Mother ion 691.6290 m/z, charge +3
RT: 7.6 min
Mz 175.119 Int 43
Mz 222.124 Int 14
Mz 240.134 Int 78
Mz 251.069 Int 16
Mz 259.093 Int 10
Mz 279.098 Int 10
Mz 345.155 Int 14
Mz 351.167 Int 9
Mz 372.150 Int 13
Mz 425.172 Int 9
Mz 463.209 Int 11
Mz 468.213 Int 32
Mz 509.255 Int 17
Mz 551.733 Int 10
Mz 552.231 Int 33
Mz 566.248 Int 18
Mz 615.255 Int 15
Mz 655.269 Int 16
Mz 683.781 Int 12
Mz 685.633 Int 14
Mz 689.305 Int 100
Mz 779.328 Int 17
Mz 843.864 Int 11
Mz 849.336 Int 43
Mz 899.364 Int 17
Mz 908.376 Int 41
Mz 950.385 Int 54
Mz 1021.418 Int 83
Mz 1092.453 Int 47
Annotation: 175.119 y1 | 240.134 b2-H2O | 259.093 internal EE | 345.155 y5++ | 425.172 y6++ | 463.209 y3 | 615.255 y10++ | 683.781 b12-H2O++ | 685.633 precursor-H2O+++ | 689.305 y5 | 779.328 y13++ | 849.336 y6 | 899.364 y15-H2O++ | 908.376 y15++ | 950.385 y7 | 1021.418 y8 | 1092.453 y9
First choice: EKEEAEQHAATC(+57.02)PEC(+57.02)QR
Chance of being right: 99%
Also possible: none
PTMs: carbamidomethylation on C12 and carbamidomethylation on C15
Molecular formula: C81H129N27O33S2
Matched intensity: 75%
Bond coverage: 10 of 16
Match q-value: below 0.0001
Protein match: Zinc-finger domain-containing protein (MXAN_1660, Q1DBR1)

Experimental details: Biological source: Myxococcus xanthus DK 1622. Experimental condition: strain: DK1622 derivative. Proteins were cut into peptides with trypsin. Measured on Q Exactive.